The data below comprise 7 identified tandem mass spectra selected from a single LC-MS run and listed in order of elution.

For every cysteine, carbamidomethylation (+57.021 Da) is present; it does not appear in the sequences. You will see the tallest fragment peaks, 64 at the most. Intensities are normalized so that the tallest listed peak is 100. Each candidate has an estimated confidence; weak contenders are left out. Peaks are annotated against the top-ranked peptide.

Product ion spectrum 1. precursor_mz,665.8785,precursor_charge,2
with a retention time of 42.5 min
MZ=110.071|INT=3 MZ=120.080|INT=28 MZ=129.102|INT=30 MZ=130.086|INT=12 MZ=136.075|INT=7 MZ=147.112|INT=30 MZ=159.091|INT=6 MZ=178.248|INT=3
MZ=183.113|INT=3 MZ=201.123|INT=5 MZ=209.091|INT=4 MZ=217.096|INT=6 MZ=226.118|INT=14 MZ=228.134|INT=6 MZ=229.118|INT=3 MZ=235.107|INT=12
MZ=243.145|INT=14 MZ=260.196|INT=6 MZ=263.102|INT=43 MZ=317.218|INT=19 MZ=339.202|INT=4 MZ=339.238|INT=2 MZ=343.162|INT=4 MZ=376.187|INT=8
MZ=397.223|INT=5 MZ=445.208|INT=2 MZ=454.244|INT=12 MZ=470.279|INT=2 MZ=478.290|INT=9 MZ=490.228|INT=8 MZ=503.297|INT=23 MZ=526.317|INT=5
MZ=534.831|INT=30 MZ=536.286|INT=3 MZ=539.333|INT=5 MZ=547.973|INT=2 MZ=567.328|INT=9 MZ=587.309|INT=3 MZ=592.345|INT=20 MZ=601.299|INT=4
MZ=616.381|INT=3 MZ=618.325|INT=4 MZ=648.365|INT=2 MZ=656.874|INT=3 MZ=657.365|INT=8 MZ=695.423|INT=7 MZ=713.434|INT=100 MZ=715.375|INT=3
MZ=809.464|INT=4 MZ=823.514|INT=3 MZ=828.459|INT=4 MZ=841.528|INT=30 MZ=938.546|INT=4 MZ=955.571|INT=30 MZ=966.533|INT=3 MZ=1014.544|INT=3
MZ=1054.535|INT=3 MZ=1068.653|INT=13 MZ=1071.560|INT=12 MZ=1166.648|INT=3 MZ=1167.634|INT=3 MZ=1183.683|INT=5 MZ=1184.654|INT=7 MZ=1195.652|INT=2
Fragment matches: {"y6": 713.434, "b2": 263.102, "y9(2+)": 534.831, "y8": 955.571, "y7": 841.528, "y1-H2O": 129.102, "y1": 147.112, "immonium F": 120.080, "y4": 503.297, "y10(2+)": 592.345, "y3": 317.218, "int. NK": 243.145, "y9": 1068.653, "a2": 235.107, "int. PIWG": 454.244, "y1-NH3": 130.086, "b9": 1071.560, "int. PIWGI": 567.328, "y8(2+)": 478.290, "b4": 490.228, "b3": 376.187, "parent-NH3(2+)": 657.365, "b10": 1184.654, "immonium W": 159.091, "y2": 260.196, "int. LN": 228.134, "int. DL-CO": 201.123, "int. PIW": 397.223, "y9-NH3(2+)": 526.317, "y10": 1183.683, "b5": 618.325, "b7": 828.459, "int. DLN": 343.162, "y8-NH3": 938.546, "b5-NH3": 601.299, "b9-NH3": 1054.535, "int. DL": 229.118, "b8": 1014.544, "y5": 616.381, "b9(2+)": 536.286, "parent-H2O(2+)": 656.874, "b6": 715.375, "int. KPI": 339.238, "int. IWGI": 470.279}
Leading candidate: FDLNKPIWGIK
Chance of being right: 99%
Formula: C65H99N15O15; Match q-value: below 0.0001

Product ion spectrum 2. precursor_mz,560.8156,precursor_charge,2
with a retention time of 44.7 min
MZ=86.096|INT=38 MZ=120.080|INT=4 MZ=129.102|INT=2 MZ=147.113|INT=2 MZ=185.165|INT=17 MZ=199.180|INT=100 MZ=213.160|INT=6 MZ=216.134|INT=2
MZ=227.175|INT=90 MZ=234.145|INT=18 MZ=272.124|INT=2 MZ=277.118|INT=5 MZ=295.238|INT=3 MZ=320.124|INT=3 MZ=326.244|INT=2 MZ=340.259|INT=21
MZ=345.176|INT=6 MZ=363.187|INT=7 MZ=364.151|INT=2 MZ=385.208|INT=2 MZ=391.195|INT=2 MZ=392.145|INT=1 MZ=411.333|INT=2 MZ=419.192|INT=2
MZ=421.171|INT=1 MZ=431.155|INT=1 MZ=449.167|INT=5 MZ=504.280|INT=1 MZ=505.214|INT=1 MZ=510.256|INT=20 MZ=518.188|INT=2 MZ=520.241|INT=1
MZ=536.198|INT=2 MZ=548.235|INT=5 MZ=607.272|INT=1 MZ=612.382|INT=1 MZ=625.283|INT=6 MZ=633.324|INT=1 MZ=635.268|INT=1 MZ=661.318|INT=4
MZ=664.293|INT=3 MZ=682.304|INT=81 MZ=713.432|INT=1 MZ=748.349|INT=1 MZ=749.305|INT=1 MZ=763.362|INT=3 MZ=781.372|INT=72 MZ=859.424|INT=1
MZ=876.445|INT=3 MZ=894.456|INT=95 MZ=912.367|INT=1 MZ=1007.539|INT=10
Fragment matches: {"a2": 199.180, "y8": 894.456, "b2": 227.175, "y6": 682.304, "y7": 781.372, "immonium L/I": 86.096, "b3": 340.259, "y4": 510.256, "y2": 234.145, "int. LV-CO": 185.165, "y9": 1007.539, "y3": 363.187, "int. LV": 213.160, "y3-H2O": 345.176, "y5": 625.283, "int. GDFE": 449.167, "int. FE": 277.118, "immonium F": 120.080, "int. GDF": 320.124, "y8-H2O": 876.445, "y6-H2O": 664.293, "y7-H2O": 763.362, "y1-H2O": 129.102, "int. VGD": 272.124, "y2-H2O": 216.134, "int. LVGD": 385.208, "y1": 147.113, "int. LLV": 326.244, "int. VGDF": 419.192, "int. FES": 364.151, "int. DFE": 392.145, "y5-H2O": 607.272}
Leading candidate: LLLVGDFESK
Chance of being right: 99%
Formula: C52H85N11O16; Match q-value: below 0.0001

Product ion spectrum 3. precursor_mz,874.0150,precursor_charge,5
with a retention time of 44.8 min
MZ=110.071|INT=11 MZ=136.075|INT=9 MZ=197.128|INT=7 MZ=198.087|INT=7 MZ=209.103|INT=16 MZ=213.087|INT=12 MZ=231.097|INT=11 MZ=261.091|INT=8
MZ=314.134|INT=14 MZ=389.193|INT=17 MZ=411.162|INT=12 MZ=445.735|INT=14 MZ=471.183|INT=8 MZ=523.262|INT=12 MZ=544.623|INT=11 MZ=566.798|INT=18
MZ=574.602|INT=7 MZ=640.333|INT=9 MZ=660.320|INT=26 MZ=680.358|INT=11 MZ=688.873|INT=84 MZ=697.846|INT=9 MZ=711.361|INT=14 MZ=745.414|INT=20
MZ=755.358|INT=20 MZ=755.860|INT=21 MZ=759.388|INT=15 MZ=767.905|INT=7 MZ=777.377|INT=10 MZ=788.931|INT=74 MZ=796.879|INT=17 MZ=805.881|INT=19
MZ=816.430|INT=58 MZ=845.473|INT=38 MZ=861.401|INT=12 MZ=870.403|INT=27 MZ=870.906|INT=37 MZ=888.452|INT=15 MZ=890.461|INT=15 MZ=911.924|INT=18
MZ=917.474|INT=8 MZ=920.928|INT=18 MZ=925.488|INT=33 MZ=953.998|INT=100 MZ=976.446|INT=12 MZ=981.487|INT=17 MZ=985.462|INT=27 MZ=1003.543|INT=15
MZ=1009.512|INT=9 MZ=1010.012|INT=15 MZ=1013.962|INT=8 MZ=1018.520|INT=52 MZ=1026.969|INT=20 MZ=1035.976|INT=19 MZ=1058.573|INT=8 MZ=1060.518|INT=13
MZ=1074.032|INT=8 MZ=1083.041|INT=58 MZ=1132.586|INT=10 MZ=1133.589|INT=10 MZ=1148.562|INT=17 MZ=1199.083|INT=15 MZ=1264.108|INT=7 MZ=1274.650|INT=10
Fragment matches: {"y17(2+)": 953.998, "y12(2+)": 688.873, "y14(2+)": 788.931, "y19(2+)": 1083.041, "y18(2+)": 1018.520, "y15(2+)": 845.473, "b15(2+) isotope": 870.906, "y16(2+)": 925.488, "b15(2+)": 870.403, "b13(2+) isotope": 755.860, "b13(2+)": 755.358, "b18-H2O(2+)": 1026.969, "y13(2+)": 745.414, "b18(2+)": 1035.976, "b14(2+)": 805.881, "b10(2+)": 566.798, "b16-H2O(2+)": 911.924, "b16(2+)": 920.928, "y20(2+)": 1148.562, "b14-H2O(2+)": 796.879, "b7(2+)": 389.193, "b2": 209.103, "y21(2+)": 1199.083, "b8": 890.461, "y18-NH3(2+)": 1010.012, "b9": 1003.543, "b8(2+)": 445.735, "b15-H2O(2+)": 861.401, "b17-H2O(2+)": 976.446, "int. TE-H2O": 213.087, "immonium H": 110.071, "int. TE": 231.097, "y12-NH3(2+)": 680.358, "b10 isotope": 1133.589, "b10": 1132.586, "b7": 777.377, "y18-H2O(2+)": 1009.512, "b12(2+)": 697.846, "int. ME": 261.091, "y19-H2O(2+)": 1074.032}
Leading candidate: HAFINGHILEFDDTETETMEEGCLSLPGIHENVTRPTR
Chance of being right: 99%
Formula: C187H289N53O64S2; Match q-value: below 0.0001; From protein: Peptide deformylase (def, A0A1P8JKZ6); Position in protein: 77-114; Taxon: Prevotella intermedia

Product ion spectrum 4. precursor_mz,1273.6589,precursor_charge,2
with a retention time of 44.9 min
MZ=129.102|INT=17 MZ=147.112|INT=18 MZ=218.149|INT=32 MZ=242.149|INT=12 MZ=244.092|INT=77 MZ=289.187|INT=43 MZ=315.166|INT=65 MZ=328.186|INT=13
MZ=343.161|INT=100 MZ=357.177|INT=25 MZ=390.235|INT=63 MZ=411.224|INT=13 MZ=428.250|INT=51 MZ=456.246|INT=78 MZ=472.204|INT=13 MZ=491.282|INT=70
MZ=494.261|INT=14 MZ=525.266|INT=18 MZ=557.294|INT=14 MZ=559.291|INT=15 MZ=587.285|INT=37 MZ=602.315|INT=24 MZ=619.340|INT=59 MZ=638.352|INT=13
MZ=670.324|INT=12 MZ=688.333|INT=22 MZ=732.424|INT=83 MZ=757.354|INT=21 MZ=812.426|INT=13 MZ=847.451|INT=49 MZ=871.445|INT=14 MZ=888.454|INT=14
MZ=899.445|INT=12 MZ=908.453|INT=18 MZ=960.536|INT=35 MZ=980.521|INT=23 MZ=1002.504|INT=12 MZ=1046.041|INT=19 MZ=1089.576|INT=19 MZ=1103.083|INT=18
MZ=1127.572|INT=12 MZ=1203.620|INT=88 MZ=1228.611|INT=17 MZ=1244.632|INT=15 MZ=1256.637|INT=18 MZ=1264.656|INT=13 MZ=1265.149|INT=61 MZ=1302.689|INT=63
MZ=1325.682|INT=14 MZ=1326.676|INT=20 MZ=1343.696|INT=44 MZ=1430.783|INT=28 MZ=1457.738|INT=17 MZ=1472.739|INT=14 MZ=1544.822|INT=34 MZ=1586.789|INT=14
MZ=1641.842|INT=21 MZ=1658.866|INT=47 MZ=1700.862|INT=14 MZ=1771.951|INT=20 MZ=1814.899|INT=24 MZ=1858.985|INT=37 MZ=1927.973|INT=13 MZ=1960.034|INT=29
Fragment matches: {"b4": 343.161, "y11": 1203.620, "y7": 732.424, "b5": 456.246, "b3": 244.092, "y5": 491.282, "a4": 315.166, "y4": 390.235, "y12": 1302.689, "parent-NH3(2+)": 1265.149, "y6": 619.340, "a5": 428.250, "y8": 847.451, "y15": 1658.866, "b13": 1343.696, "y3": 289.187, "y17": 1858.985, "b6": 587.285, "y9": 960.536, "y14": 1544.822, "y2": 218.149, "y18": 1960.034, "y13": 1430.783, "int. NEL": 357.177, "y6-NH3": 602.315, "b17": 1814.899, "y18(2+)": 980.521, "b7": 688.333, "b8-H2O": 757.354, "y15-NH3": 1641.842, "y16": 1771.951, "b13-NH3": 1326.676, "y10": 1089.576, "y19(2+)": 1046.041, "y1": 147.112, "y1-H2O": 129.102, "b14": 1457.738, "b12": 1244.632, "a6": 559.291, "b13-H2O": 1325.682, "b15": 1586.789, "b9": 888.454, "parent-H2O(2+)": 1264.656, "b18": 1927.973, "int. DVL": 328.186, "int. NELD": 472.204, "int. IQ": 242.149, "b17-NH3(2+)": 899.445, "b7-H2O": 670.324}
Leading candidate: GADVLMTSLNNKVNELDIQTTAAK
Chance of being right: 99%
Formula: C107H184N30O39S; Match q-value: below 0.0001

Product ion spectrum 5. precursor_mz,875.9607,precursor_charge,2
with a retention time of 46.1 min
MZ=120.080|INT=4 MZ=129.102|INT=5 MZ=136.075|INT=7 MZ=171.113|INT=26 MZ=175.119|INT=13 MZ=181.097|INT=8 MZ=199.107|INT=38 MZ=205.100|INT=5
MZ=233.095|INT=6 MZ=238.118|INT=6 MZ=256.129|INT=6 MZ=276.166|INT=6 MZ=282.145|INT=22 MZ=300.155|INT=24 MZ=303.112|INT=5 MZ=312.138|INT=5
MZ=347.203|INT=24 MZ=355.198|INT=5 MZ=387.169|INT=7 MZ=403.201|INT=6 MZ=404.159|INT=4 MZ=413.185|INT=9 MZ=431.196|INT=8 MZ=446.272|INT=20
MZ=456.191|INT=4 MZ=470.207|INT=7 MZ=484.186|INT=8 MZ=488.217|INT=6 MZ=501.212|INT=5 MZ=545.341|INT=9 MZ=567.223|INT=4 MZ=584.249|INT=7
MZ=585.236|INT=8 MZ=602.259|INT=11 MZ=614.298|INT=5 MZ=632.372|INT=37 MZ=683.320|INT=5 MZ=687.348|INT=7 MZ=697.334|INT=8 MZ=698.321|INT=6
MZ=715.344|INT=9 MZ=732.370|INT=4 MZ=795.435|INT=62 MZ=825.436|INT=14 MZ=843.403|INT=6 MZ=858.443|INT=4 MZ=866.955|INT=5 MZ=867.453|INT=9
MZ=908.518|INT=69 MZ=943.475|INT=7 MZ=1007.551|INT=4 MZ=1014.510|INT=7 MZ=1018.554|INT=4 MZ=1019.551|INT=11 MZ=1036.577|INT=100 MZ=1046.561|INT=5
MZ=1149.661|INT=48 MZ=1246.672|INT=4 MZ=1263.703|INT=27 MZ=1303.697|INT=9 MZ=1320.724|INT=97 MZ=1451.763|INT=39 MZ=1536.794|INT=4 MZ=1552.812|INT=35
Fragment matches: {"y9": 1036.577, "y12": 1320.724, "y8": 908.518, "y7": 795.435, "y10": 1149.661, "y13": 1451.763, "b2": 199.107, "y6": 632.372, "y14": 1552.812, "y11": 1263.703, "a2": 171.113, "b3": 300.155, "y3": 347.203, "b3-H2O": 282.145, "y4": 446.272, "y15(2+)": 825.436, "y1": 175.119, "b6": 602.259, "y9-NH3": 1019.551, "b7": 715.344, "parent-NH3(2+)": 867.453, "b4-H2O": 413.185, "y5": 545.341, "y12-NH3": 1303.697, "b4": 431.196, "b7-H2O": 697.334, "b6-NH3": 585.236, "b2-H2O": 181.097, "b6-H2O": 584.249, "int. PTMG": 387.169, "immonium Y": 136.075, "b5-H2O": 470.207, "a7": 687.348, "b5": 488.217, "b7-NH3": 698.321, "y2": 276.166, "b8": 843.403, "int. TM": 233.095, "a4": 403.201, "int. PTMGN": 501.212, "int. MGN": 303.112, "int. PTMGNL": 614.298, "int. TM-CO": 205.100, "parent-H2O(2+)": 866.955, "y11-NH3": 1246.672, "int. TMGN": 404.159}
Leading candidate: TPTMGNLQLYSVVATR
Chance of being right: 99%
Formula: C76H127N21O24S; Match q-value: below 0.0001

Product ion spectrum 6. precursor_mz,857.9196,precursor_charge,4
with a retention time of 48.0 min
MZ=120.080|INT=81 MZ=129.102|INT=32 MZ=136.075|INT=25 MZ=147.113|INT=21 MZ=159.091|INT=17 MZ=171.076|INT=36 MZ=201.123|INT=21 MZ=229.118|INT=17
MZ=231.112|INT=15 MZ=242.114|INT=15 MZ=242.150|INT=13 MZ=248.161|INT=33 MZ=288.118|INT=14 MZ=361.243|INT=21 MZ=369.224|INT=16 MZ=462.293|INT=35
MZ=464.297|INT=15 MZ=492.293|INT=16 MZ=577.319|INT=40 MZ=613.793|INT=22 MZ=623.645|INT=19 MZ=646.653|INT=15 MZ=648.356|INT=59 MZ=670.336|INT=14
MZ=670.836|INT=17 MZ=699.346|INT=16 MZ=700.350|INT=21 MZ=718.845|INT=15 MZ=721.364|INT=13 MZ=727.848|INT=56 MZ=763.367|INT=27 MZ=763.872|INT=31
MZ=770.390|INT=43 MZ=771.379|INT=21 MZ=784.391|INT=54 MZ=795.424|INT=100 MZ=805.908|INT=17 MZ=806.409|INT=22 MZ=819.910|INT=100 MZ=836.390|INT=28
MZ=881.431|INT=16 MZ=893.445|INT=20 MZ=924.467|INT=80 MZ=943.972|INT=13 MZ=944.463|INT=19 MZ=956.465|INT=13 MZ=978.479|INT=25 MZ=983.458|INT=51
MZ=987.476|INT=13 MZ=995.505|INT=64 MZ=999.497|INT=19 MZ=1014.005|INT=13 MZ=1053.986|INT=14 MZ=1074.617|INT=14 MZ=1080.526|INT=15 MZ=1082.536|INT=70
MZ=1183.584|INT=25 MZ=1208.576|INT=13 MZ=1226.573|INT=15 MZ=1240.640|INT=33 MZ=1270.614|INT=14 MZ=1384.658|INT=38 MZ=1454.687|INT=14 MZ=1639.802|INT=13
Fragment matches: {"b14(2+)": 819.910, "y7": 795.424, "immonium F": 120.080, "y8": 924.467, "y10": 1082.536, "y9": 995.505, "y6": 648.356, "b12(2+)": 727.848, "b13(2+)": 784.391, "b8": 983.458, "y5": 577.319, "y14": 1384.658, "y4": 462.293, "y2": 248.161, "y1-H2O": 129.102, "b7": 836.390, "y9-NH3": 978.479, "y11": 1183.584, "b10(2+)": 613.793, "y3": 361.243, "y1": 147.113, "int. DI-CO": 201.123, "b15(2+)": 893.445, "b11(2+) isotope": 670.836, "int. DI": 229.118, "b4": 492.293, "b10": 1226.573, "a4": 464.297, "b12-H2O(2+)": 718.845, "b11(2+)": 670.336, "int. SAE": 288.118, "b12": 1454.687, "y12": 1270.614, "int. LQ": 242.150, "b18-H2O(2+)": 1014.005, "b6": 721.364, "b10-H2O": 1208.576, "b16(2+)": 943.972, "b17(2+)": 987.476}
Leading candidate: LLQHNDDFKDIDIAFTSAGGSTSAEFADTITK
Chance of being right: 99%
Formula: C150H230N38O54; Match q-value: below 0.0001; From protein: Aspartate-semialdehyde dehydrogenase (asd, A0AAD1BHK0); Position in protein: 68-99; Taxon: Prevotella intermedia

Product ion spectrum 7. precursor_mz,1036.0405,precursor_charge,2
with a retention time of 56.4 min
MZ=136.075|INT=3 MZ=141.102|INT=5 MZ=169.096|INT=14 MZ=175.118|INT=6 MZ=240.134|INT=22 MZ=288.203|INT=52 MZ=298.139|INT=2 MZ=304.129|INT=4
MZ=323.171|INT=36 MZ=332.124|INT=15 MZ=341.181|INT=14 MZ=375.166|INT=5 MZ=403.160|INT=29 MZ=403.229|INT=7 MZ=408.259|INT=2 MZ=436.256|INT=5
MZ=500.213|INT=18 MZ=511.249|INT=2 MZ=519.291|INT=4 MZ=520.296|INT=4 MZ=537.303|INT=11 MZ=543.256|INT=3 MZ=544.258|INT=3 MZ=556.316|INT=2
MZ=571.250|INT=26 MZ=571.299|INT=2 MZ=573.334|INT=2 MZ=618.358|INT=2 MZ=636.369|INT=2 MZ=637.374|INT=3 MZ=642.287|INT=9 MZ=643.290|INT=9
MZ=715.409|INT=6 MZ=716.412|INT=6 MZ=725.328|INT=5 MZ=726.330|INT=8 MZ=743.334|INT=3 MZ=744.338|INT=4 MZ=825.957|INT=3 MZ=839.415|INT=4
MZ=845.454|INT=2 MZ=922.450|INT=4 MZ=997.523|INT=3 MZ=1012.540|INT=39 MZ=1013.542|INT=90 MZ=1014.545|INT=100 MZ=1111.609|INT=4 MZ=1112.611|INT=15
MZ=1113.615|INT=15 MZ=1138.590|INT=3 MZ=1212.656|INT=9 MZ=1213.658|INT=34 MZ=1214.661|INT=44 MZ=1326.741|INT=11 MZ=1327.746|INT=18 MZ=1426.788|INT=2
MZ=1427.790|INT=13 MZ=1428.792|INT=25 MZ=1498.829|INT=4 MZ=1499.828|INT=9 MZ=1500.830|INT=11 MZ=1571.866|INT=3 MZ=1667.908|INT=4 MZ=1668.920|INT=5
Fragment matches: {"y2": 288.203, "y10": 1012.540, "b4-NH3": 403.160, "b6-NH3": 571.250, "int. APA": 240.134, "b5-NH3": 500.213, "b3-NH3": 332.124, "int. PAAT": 341.181, "y12": 1212.656, "b7-NH3": 642.287, "y3": 403.229, "y1": 175.118, "y7": 715.409, "y11": 1111.609, "immonium Y": 136.075, "b12-H2O": 1138.590, "b8-NH3": 743.334, "int. PAEAAA": 511.249, "int. PAE": 298.139, "y5": 573.334}
Leading candidate: QGYAPAATVTVPAEAAAVDLR
Chance of being right: 90%
Formula: C91H147N25O30; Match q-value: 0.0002

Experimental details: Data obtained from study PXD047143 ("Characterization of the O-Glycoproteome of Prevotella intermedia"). Taxonomy: Prevotella intermedia ATCC 25611 = DSM 20706. The sample: strain: ATCC 25611. Proteins were subjected to digestion with trypsin. Tandem mass spectra were obtained on Orbitrap Fusion Lumos.